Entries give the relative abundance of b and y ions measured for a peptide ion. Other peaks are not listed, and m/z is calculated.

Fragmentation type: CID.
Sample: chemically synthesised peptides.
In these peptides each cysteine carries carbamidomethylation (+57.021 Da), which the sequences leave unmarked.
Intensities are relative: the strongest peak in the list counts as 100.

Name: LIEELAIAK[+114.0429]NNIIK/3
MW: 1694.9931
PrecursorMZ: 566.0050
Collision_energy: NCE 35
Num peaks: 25
227.175 14 b2
260.197 2 y2
356.218 2 b3
422.256 4 y6^2+
457.775 12 y7^2+
485.261 1 b4
487.324 2 y4
514.317 6 y8^2+
548.324 4 b9^2+
549.835 5 y9^2+
598.345 2 b5
601.367 5 y5
606.377 7 y10^2+
662.367 3 b11^2+
669.382 5 b6
670.898 15 y11^2+
718.909 3 b12^2+
735.420 100 y12^2+
775.451 1 b13^2+
782.466 4 b7
791.962 18 y13^2+
843.505 3 y6
914.542 7 y7
1027.626 1 y8
1323.727 1 b11

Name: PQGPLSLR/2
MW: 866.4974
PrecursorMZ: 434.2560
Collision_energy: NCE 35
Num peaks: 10
175.119 2 y1
226.119 30 b2
283.140 6 b3
288.203 2 y2
375.235 6 y3
385.730 3 y7^2+
493.277 1 b5
585.372 12 y5
642.393 100 y6
770.452 11 y7

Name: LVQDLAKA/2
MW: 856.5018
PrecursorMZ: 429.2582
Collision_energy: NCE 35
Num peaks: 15
213.160 36 b2
218.150 7 y2
289.187 6 y3
323.182 14 y6^2+
341.218 10 b3
372.716 4 y7^2+
384.734 24 b7^2+
402.271 4 y4
456.245 4 b4
517.298 32 y5
569.329 6 b5
640.366 22 b6
645.357 100 y6
744.425 5 y7
768.461 4 b7

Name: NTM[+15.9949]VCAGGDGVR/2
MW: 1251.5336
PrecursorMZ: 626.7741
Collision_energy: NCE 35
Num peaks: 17
216.098 7 b2
331.209 16 y3
363.133 29 b3
446.236 7 y4
462.202 27 b4
503.257 14 y5
519.229 43 y10^2+
560.279 48 y6
569.753 27 y11^2+
631.316 9 y7
693.269 14 b6
750.291 4 b7
791.346 100 y8
890.415 55 y9
922.339 9 b9
1037.450 25 y10
1078.429 11 b11

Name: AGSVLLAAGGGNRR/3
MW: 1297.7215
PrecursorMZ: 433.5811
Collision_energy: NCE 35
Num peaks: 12
216.098 2 b3
308.667 4 y6^2+
315.166 6 b4
344.186 10 y7^2+
379.704 25 y8^2+
428.250 100 b5
436.246 20 y9^2+
492.789 78 y10^2+
541.334 4 b6
542.323 20 y11^2+
585.839 43 y12^2+
614.349 14 y13^2+

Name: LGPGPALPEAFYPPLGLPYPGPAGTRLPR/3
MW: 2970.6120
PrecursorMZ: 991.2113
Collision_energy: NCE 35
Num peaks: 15
493.277 2 b6
511.299 1 y10^2+
606.361 6 b7
641.357 2 y12^2+
880.004 7 y17^2+
961.536 2 y18^2+
1035.070 3 y19^2+
1070.589 4 y20^2+
1135.110 1 y21^2+
1183.636 100 y22^2+
1184.653 56 y11
1240.178 9 y23^2+
1275.697 2 y24^2+
1324.223 18 y25^2+
1352.734 8 y26^2+